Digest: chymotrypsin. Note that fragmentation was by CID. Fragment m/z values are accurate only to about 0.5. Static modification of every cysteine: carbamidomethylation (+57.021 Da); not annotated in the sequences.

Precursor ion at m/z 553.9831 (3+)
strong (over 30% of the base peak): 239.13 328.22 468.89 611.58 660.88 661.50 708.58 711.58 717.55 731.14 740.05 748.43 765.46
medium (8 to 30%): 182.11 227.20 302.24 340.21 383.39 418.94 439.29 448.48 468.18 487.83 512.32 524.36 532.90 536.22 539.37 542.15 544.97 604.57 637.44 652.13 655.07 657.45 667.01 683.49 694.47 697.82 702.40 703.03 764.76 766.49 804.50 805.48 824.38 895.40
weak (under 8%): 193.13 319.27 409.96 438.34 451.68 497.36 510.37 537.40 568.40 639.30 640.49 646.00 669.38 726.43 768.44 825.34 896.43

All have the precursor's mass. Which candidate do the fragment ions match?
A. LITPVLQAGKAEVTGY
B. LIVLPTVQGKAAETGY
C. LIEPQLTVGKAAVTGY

It's A: LITPVLQAGKAEVTGY. Compare the matched b and y ions: 21 for A, 14 for B and 15 for C.

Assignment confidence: almost certain
Interpreted peaks: {"182.11": "y1+", "227.20": "b2+", "239.13": "y2+", "319.27": "b6++", "328.22": "b3+", "340.21": "y3+", "409.96": "b8-H2O++", "418.94": "b8++", "438.34": "b9-H2O++", "439.29": "y4+", "448.48": "y9++", "512.32": "y10++", "524.36": "b5+", "568.40": "y5+", "611.58": "b12++", "637.44": "b6+", "639.30": "y6+", "652.13": "b13-H2O++", "660.88": "b13++", "667.01": "y13++", "702.40": "b14-H2O++", "711.58": "b14++", "717.55": "y14++", "731.14": "b15-H2O++", "740.05": "b15++", "748.43": "b7-NH3+", "765.46": "b7+", "766.49": "b7+ 13C", "824.38": "y8+", "825.34": "y8+ 13C", "895.40": "y9+", "896.43": "y9+ 13C"}